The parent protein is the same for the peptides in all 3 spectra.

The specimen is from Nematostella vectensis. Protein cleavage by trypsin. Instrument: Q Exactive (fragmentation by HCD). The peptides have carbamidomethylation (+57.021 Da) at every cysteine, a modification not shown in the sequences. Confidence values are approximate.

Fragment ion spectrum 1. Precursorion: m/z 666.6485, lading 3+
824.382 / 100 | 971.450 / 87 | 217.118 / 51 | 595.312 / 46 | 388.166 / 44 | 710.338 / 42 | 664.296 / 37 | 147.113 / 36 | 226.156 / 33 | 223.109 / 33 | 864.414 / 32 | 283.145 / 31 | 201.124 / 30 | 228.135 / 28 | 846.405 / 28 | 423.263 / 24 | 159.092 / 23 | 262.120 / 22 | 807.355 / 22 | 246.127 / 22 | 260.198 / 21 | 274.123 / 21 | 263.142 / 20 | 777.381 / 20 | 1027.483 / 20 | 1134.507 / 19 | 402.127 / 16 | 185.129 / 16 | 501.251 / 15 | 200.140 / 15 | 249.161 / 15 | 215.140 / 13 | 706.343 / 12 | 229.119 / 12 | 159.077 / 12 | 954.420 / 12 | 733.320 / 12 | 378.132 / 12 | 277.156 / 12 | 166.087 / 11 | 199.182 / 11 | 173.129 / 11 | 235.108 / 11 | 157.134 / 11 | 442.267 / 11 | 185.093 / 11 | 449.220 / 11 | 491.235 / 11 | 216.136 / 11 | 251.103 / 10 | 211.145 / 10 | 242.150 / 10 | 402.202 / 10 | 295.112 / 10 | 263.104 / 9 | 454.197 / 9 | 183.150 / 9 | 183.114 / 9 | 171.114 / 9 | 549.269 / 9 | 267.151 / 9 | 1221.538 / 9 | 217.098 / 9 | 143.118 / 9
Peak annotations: y1 at 147.113 | y2 at 260.198 | y3 at 423.263 | y5 at 595.312 | y6 at 710.338 | y7 at 824.382 | y8 at 971.450 | y9 at 1134.507 | y10 at 1221.538 | b2 at 159.077 | b4 at 402.202 | b5 at 549.269 | b6 at 664.296 | b7 at 777.381 | b8 at 864.414 | b9 at 1027.483 | y7-NH3 at 807.355 | y8-NH3 at 954.420 | b8-H2O at 846.405 | int. LS-CO at 173.129 | int. LS-H2O at 183.114 | int. LS at 201.124 | int. SK at 216.136 | int. SY-CO at 223.109 | int. DL at 229.119 | int. DF-CO at 235.108 | int. YI-CO at 249.161 | int. SY at 251.103 | int. FN at 262.120 | int. DF at 263.104 | int. YI at 277.156 | int. DFD at 378.132 | int. NDGD at 402.127
First choice: ASKDFDLSYFNDGDYIK (0.99)

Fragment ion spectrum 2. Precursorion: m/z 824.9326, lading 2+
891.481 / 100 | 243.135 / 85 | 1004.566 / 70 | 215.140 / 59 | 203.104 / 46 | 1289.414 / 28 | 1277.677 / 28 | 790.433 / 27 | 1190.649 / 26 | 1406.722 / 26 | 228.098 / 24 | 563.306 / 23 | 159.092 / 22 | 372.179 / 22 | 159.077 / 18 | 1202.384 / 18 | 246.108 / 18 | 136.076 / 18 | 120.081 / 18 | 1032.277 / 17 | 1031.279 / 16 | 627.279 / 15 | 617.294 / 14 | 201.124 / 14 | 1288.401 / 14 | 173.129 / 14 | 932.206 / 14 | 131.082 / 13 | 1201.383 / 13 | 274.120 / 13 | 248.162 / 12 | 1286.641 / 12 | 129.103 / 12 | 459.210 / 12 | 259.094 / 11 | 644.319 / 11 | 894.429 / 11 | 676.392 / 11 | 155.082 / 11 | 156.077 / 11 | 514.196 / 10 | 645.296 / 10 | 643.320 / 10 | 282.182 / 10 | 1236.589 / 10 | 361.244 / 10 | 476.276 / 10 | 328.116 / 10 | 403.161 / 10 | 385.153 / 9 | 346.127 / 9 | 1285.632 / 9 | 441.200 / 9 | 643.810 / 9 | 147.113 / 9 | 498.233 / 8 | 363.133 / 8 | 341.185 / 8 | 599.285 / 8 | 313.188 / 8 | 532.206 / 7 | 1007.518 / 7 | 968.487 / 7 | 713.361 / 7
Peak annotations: y1 at 147.113 | y2 at 248.162 | y3 at 361.244 | y4 at 476.276 | y5 at 563.306 | y6 at 676.392 | y7 at 790.433 | y8 at 891.481 | y9 at 1004.566 | y10 at 1190.649 | y11 at 1277.677 | y12 at 1406.722 | b2 at 243.135 | b3 at 372.179 | b4 at 459.210 | b5 at 645.296 | y1-H2O at 129.103 | b4-H2O at 441.200 | b5-H2O at 627.279 | a2 at 215.140 | a5 at 617.294 | int. LS-CO at 173.129 | int. LS at 201.124 | int. EE at 259.094 | int. SW at 274.120 | int. EES-H2O at 328.116 | int. EES at 346.127 | int. ESW-H2O at 385.153 | int. ESW at 403.161 | int. EESW at 532.206 | immonium W at 159.092
First choice: IEESWITNLSDLTK (0.99)

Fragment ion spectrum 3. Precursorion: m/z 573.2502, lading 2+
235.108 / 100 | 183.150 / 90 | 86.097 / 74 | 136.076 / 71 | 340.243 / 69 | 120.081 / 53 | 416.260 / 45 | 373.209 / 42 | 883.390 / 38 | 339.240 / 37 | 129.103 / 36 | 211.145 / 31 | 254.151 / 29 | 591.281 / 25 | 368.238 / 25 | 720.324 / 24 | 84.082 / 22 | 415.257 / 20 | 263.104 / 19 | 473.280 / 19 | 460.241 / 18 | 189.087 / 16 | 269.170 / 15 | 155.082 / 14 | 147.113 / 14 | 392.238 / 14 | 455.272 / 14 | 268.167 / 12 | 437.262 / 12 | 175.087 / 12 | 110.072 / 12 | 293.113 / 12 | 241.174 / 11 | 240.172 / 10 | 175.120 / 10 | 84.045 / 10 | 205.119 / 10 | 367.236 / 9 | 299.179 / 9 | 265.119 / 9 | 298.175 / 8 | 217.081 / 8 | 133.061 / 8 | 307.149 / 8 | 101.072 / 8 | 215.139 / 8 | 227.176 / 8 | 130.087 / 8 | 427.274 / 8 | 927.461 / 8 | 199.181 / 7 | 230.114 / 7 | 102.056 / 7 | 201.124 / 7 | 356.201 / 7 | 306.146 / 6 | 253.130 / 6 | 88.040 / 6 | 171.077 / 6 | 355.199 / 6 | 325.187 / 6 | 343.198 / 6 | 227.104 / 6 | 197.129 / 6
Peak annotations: y1 at 147.113 | y3 at 373.209 | y4 at 460.241 | y5 at 591.281 | y6 at 720.324 | y7 at 883.390 | b2 at 263.104 | y1-H2O at 129.103 | y1-NH3 at 130.087 | y3-H2O at 355.199 | a1 at 88.040 | a2 at 235.108 | immonium E-H2O at 84.045 | immonium K-NH3 at 84.082 | immonium E at 102.056 | immonium F at 120.081 | immonium Y at 136.076
First choice: DFYEMSPEK (0.99)

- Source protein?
  Alpha-1,4 glucan phosphorylase (NEMVEDRAFT_v1g246875, A7SR65).

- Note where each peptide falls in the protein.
  ASKDFDLSYFNDGDYIK (253-269), DFYEMSPEK (457-465), IEESWITNLSDLTK (494-507).

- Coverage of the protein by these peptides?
  5% coverage, from 40 of 796 residues.